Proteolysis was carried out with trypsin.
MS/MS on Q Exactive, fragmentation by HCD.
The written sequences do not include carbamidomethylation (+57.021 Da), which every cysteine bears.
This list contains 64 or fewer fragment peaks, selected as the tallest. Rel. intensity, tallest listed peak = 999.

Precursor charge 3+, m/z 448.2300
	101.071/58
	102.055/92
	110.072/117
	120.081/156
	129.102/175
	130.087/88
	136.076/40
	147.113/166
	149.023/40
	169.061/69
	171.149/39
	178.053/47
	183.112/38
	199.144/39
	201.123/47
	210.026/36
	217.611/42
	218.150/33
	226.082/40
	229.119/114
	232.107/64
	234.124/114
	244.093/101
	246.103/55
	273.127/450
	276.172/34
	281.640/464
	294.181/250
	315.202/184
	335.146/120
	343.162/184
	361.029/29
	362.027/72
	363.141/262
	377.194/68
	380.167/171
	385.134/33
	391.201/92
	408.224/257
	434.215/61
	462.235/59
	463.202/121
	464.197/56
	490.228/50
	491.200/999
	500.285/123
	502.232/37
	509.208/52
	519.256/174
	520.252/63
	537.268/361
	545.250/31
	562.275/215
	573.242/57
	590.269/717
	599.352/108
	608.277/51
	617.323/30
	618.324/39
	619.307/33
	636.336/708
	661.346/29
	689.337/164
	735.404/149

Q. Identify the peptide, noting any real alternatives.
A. EGGHQVVVENFK, probability 0.99

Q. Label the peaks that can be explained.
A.
101.071: Q immonium
102.055: a1
110.072: H immonium
120.081: F immonium
129.102: y1-H2O
130.087: y1-NH3
147.113: y1
169.061: b2-H2O
171.149: int VV-CO
199.144: int VV
201.123: int VE-CO
226.082: b3-H2O
229.119: int VE
244.093: b3
246.103: b5-H2O^2
276.172: y2-H2O
294.181: y2
343.162: int VEN
363.141: b4-H2O
380.167: int GGHQ
391.201: y3-NH3
408.224: y3
490.228: int VENF
491.200: b5-H2O
509.208: b5
519.256: y4-H2O
537.268: y4
590.269: b6-H2O
608.277: b6
618.324: y5-H2O
619.307: y5-NH3
636.336: y5
689.337: b7-H2O
735.404: y6